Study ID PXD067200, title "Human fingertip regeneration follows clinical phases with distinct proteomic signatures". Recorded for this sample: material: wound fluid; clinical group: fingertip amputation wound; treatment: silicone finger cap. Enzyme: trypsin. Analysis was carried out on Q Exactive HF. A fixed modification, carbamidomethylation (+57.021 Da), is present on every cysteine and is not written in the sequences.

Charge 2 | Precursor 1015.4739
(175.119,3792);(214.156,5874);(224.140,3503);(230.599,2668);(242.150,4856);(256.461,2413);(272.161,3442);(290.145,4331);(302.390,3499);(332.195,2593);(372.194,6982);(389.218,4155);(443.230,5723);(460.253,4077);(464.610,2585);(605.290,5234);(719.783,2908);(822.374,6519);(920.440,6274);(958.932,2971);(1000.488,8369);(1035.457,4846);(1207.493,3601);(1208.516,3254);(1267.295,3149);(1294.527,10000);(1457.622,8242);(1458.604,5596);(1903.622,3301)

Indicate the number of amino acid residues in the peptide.
A total of 18 residues.

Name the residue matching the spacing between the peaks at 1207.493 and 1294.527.
Gap 87.034: serine (S), residue mass 87.032.

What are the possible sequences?
QLFALYSGN[Deamidated]DVTDISDDR
Confidence: almost certain, 98%

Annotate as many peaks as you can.
y1+ = 175.119; y2+ = 290.145; y5+ = 605.290; y8+ = 920.440; y9+ = 1035.457; y11+ = 1207.493; y12+ = 1294.527; y13+ = 1457.622; b2+ = 242.150; b3+ = 389.218; b4+ = 460.253; b2-H2O+ = 224.140; b3-NH3+ = 372.194; b4-NH3+ = 443.230; a2+ = 214.156; int. LFA = 332.195